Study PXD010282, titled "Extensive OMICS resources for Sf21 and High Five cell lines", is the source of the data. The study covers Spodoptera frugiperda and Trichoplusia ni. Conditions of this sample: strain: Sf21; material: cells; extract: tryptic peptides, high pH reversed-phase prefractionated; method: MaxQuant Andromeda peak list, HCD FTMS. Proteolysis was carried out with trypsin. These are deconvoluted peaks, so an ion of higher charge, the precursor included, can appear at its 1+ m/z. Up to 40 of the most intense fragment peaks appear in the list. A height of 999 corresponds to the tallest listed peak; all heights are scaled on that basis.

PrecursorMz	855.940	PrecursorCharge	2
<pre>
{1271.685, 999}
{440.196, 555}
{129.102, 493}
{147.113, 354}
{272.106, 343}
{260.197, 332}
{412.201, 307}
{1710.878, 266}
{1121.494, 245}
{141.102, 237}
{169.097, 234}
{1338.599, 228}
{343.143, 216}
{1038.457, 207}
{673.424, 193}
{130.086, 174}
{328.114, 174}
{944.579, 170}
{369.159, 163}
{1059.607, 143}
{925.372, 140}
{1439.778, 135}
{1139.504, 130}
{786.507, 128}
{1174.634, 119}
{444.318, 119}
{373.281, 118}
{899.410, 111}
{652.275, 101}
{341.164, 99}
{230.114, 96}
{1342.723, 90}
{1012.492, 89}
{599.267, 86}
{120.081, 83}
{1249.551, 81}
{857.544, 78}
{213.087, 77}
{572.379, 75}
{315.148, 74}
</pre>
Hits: {"C[+39.9949]KPAPDDSALTQALLK": "75%"}
Observed mass: 1709.865 Da
Matched peaks:
y1-18: 129.10
y1-17: 130.09
internal-PA-28: 141.10
y1: 147.11
internal-PA: 169.10
internal-PD: 213.09
internal-TQ: 230.11
y2: 260.20
b2: 272.11
internal-PDD: 328.11
a3: 341.16
b3: 369.16
y3: 373.28
a4: 412.20
b4: 440.20
y4: 444.32
y5: 572.38
internal-PDDSAL: 599.27
b6: 652.28
y6: 673.42
y7: 786.51
y8: 857.54
b9: 925.37
y9: 944.58
b10: 1038.46
y10: 1059.61
b11-18: 1121.49
b11: 1139.50
y11: 1174.63
b12-18: 1249.55
y12: 1271.69
b13: 1338.60
y13: 1342.72
y14: 1439.78
precursor: 1710.88